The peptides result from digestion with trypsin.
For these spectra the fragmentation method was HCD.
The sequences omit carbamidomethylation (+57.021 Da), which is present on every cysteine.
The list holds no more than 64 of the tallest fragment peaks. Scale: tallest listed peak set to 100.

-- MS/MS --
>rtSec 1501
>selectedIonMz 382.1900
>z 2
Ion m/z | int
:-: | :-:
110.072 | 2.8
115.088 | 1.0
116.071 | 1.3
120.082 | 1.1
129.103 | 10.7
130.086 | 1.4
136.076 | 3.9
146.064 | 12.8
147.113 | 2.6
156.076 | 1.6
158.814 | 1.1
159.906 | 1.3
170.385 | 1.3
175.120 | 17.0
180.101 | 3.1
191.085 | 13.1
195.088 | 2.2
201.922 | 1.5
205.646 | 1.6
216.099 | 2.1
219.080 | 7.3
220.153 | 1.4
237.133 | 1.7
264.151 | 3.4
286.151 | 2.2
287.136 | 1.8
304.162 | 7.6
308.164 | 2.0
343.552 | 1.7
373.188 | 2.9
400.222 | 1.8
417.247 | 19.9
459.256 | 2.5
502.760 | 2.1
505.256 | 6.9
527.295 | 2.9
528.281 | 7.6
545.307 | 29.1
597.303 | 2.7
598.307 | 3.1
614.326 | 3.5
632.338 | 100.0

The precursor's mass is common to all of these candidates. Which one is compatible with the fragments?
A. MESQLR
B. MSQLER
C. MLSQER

MSQLER, listed as B. Series b and y, matched ions: 2 for A, 6 for B and 3 for C.

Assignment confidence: 0.90
Ion assignments: 175.120 = y1, 304.162 = y2, 417.247 = y3, 545.307 = y4, 632.338 = y5, 219.080 = b2, 286.151 = y2-H2O, 287.136 = y2-NH3, 400.222 = y3-NH3, 527.295 = y4-H2O, 528.281 = y4-NH3, 264.151 = y4-H2O^2+, 614.326 = y5-H2O, 191.085 = a2, 373.188 = parent-H2O^2+, 216.099 = SQ internal